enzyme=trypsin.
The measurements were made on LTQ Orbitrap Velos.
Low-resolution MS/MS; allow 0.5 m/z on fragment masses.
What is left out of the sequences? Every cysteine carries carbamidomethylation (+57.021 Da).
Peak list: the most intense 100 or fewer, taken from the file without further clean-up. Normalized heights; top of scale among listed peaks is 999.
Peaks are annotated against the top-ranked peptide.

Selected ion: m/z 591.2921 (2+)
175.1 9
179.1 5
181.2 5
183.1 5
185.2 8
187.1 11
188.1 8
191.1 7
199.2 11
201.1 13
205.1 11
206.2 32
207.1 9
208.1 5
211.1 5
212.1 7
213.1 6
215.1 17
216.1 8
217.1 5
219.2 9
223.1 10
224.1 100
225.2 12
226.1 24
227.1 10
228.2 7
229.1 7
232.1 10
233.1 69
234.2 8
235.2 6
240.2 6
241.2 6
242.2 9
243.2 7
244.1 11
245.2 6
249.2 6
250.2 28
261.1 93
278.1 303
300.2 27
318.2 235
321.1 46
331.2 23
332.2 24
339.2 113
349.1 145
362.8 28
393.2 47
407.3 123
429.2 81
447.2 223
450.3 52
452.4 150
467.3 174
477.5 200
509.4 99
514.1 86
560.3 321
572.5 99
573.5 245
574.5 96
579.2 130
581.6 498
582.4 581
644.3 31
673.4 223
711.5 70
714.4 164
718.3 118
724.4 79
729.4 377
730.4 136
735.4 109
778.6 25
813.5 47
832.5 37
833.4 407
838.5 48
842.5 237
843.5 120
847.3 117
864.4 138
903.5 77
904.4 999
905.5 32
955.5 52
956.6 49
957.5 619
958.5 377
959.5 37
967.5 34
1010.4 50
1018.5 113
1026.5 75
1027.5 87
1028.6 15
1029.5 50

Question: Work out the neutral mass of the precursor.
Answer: 1180.570 Da, i.e. (m/z − 1.00728) × 2.

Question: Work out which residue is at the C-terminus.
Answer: That is lysine (K).

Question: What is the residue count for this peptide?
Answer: Residues: 9.

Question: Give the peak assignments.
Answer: 318.2 y2 +YK[Label:13C(6)15N(2)]; 447.2 y3 +E; 560.3 y4 +L; 673.4 y5 +I; 833.4 y6 +C; 904.4 y7 +A; 1018.5 y8 +N; 278.1 b2 +YN; 349.1 b3 +A; 735.4 b6 +CIL; 864.4 b7 +E; 1027.5 b8 +Y; 300.2 y2-H2O; 429.2 y3-H2O; 261.1 b2-NH3; 331.2 b3-H2O; 332.2 b3-NH3; 718.3 b6-NH3; 847.3 b7-NH3; 1010.4 b8-NH3; 250.2 a2; 321.1 a3; 582.4 precursor-H2O 2+; 905.5 y7 isotope; 1028.6 b8 isotope

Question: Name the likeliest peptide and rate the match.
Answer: YNACILEYK[Label:13C(6)15N(2)] [secure]